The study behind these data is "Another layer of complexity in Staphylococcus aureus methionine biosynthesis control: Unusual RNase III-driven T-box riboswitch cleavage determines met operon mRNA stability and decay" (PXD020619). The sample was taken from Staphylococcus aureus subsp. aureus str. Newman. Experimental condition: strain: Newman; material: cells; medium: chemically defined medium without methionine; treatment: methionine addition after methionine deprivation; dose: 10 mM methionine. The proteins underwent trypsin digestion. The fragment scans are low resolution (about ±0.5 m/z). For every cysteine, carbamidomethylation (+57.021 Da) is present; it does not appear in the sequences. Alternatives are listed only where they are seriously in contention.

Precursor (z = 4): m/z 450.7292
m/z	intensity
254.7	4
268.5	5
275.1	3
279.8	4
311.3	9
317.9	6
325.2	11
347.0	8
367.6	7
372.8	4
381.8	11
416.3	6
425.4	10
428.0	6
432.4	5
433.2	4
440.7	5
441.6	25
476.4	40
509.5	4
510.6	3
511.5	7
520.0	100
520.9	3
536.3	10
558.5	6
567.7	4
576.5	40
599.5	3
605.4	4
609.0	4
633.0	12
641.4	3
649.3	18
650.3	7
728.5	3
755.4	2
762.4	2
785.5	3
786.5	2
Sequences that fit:
#1 HHTCLISPVNHDTIR (very strong)
PTMs: only the fixed ones | Monoisotopic mass: 1798.8897 Da | Mass error: -1.1 ppm | Organism: Staphylococcus aureus | Residues whose order the peaks leave open: T3-C4, P8-V9, H11-R15
Peak assignments:
254.7	4	?
268.5	5	?
275.1	3	b2
279.8	4	?
311.3	9	?
317.9	6	?
325.2	11	b5++
347.0	8	y9+++
367.6	7	?
372.8	4	?
381.8	11	b6++
416.3	6	?
425.4	10	b7++
428.0	6	?
432.4	5	?
433.2	4	?
440.7	5	?
441.6	25	?
476.4	40	y8++
509.5	4	?
510.6	3	?
511.5	7	?
520.0	100	y9++
520.9	3	?
536.3	10	b4
558.5	6	?
567.7	4	?
576.5	40	y10++
599.5	3	?
605.4	4	?
609.0	4	?
633.0	12	y11++
641.4	3	y5
649.3	18	b5
650.3	7	b5 13C
728.5	3	?
755.4	2	y6
762.4	2	b6
785.5	3	?
786.5	2	?